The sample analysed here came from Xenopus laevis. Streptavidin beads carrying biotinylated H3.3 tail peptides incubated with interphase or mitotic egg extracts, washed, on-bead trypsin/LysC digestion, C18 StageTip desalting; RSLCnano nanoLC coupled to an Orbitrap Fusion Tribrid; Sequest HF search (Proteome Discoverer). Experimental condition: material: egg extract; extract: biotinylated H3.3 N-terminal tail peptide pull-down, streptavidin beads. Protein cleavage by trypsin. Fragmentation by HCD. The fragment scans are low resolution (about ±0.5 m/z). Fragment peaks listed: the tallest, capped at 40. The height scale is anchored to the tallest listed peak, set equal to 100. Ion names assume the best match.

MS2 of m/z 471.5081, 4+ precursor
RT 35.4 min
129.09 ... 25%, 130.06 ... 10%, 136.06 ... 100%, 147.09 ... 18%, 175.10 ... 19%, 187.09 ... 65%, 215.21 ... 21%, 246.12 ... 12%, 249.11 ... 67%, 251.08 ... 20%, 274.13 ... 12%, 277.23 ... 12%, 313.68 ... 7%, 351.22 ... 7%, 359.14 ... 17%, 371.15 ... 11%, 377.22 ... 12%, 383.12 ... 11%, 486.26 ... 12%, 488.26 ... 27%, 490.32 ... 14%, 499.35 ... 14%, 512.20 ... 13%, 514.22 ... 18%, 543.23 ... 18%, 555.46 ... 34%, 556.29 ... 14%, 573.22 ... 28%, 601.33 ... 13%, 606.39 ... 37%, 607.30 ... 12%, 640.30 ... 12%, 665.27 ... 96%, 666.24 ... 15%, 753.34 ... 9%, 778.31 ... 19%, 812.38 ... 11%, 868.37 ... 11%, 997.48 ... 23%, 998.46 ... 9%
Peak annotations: 606.39 -> y(10)++, 555.46 -> y(9)++, 573.22 -> b(5)+, 129.09 -> y(1)-H2O+, 997.48 -> y(8)+, 147.09 -> y(1)+, 490.32 -> y(8)-H2O++, 499.35 -> y(8)++ or b(9)-H2O++, 512.20 -> y(4)+, 486.26 -> b(4)+, 246.12 -> y(2)+, 640.30 -> y(5)+, 377.22 -> y(6)++, 383.12 -> y(3)+, 868.37 -> y(7)+, 371.15 -> b(3)+, 998.46 -> y(8)+ isotope, 753.34 -> y(6)+
Call: KELDSVTLEDIKEHVK
Confidence: confident, 99%
Modified residues: none | Molecular formula: C82H139N21O29 | Calculated mass: 1882.0048 Da | Precursor mass error: -0.8 ppm | Cleavages seen: 13 of 15 | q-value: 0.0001 | Measured neutral mass: 1882.003 Da